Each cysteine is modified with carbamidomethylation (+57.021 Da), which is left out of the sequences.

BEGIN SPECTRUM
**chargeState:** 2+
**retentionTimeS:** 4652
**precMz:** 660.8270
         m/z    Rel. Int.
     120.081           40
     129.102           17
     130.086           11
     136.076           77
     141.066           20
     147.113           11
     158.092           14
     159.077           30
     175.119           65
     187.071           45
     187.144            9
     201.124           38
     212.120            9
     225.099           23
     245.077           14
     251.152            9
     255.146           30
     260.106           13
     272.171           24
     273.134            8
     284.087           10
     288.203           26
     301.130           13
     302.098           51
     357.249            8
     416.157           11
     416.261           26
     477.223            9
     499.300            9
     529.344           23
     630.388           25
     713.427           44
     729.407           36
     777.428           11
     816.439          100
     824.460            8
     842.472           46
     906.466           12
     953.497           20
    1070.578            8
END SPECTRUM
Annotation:
ion	m/z
y1 +R	175.119
y2 +L	288.203
y3 +Q	416.261
y4 +I	529.344
y5 +T	630.388
y6 +M(ox)	777.428
y7 +E	906.466
b2 +GE	187.071
b3 +D	302.098
y1-NH3	158.092
y6-CH4SO	713.427
y7-CH4SO	842.472
y9-CH4SO	1070.578
b3-H2O	284.087
a2	159.077
Leading candidate: GEDLEM(ox)TIQLR
Confidence: 99%
PTMs: oxidation on M6
Chemical formula: C54H93N15O21S
Monoisotopic mass: 1319.6391 Da
Explained intensity: 44%
Cleavages seen: 9 of 10
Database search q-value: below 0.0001
Protein match: Formate acetyltransferase (pflB, B4EV98)
Residues: 211-221
Species: Proteus mirabilis
Neutral mass: 1319.639 Da
Residues whose order the peaks leave open: G1-E2

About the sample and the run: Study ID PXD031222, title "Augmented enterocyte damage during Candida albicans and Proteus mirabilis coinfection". Species in the dataset: Candida albicans and Proteus mirabilis HI4320. Sample conditions: strain: HI4320; medium: KBM cell culture medium; treatment: none (unconditioned medium); time: 5 h. Digestion protease: trypsin. Source instrument: Q Exactive HF.